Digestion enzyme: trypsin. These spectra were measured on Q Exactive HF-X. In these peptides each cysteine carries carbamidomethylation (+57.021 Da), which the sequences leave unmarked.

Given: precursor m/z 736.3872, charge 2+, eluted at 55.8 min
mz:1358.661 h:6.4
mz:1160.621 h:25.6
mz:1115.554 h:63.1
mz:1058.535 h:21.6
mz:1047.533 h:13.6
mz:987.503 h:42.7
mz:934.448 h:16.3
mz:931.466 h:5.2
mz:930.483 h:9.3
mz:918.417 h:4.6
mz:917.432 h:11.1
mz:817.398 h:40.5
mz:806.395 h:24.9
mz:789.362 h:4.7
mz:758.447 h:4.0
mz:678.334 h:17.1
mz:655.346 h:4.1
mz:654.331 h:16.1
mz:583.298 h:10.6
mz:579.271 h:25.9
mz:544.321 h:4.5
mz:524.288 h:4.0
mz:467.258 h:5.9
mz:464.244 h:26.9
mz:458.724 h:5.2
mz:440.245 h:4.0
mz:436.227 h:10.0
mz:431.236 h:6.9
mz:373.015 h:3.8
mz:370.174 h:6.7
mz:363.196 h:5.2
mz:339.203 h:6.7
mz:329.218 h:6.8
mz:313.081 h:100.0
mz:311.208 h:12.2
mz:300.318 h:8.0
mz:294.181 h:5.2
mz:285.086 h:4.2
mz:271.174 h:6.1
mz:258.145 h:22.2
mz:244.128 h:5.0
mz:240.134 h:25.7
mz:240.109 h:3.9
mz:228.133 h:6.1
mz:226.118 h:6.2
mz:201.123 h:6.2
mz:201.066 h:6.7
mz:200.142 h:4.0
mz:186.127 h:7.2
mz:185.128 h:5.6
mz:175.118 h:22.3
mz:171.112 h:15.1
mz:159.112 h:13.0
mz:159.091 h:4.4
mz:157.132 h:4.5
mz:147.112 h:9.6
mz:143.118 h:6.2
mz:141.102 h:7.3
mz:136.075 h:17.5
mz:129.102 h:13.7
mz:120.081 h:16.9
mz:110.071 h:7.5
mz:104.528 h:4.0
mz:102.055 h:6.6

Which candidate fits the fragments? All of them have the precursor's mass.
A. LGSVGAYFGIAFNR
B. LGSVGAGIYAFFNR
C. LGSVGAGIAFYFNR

B - LGSVGAGIYAFFNR. Match counts for b and y ions: 8 for A, 12 for B and 10 for C.

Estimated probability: 99%
Explained peaks: y10 at 1115.55; y8 at 987.50; y6 at 817.40; b3-H2O at 240.13; y1 at 175.12; b3 at 258.15; y9 at 1058.54; imm. Y at 136.08; imm. F at 120.08; y5 at 654.33; b2 at 171.11; y4 at 583.30; y3 at 436.23; y7 at 930.48; b4-H2O at 339.20; y13 at 1358.66; a2 at 143.12; int GSV-H2O at 226.12; int VGA at 228.13; b6-H2O at 467.26; int GSV at 244.13; b7-H2O at 524.29